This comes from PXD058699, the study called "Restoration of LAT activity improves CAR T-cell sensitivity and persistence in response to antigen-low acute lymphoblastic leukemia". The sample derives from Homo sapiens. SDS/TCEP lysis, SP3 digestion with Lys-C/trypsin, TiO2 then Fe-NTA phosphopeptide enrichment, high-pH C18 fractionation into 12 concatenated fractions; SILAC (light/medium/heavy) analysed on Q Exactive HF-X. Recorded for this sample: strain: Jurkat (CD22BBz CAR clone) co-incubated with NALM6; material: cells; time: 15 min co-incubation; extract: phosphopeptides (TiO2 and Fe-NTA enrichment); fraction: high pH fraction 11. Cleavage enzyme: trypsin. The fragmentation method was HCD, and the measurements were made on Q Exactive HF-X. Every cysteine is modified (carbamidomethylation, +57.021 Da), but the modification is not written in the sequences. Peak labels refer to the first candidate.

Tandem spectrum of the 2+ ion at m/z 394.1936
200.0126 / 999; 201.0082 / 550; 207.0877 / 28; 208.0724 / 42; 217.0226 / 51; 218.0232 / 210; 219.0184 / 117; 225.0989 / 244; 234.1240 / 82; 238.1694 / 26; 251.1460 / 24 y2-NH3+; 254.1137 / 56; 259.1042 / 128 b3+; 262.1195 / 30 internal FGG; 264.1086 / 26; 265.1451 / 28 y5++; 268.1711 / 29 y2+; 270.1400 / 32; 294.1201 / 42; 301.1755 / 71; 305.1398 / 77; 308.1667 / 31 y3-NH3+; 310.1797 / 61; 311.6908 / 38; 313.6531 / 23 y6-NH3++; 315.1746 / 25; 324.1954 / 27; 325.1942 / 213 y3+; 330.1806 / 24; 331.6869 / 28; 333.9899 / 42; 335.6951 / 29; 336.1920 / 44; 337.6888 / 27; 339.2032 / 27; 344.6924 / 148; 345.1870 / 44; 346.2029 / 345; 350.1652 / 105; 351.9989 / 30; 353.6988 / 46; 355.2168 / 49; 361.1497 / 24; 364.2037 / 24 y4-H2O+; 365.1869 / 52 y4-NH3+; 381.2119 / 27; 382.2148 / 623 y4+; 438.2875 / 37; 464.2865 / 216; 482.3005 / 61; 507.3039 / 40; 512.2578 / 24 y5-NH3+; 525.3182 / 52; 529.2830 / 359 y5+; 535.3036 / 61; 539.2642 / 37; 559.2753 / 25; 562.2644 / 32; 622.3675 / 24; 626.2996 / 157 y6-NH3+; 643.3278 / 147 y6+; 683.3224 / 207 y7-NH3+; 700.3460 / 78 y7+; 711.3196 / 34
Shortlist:
1. SGNFGGSR(+6) - 0.99
Chemical formula: C25[13C]6H48N12O12 | Theoretical neutral mass: 786.3716 Da | Error: +1.3 ppm | Backbone bonds with an ion: 6 of 7 | Observed mass: 786.373 Da | Order not shown by the fragments: S7-R8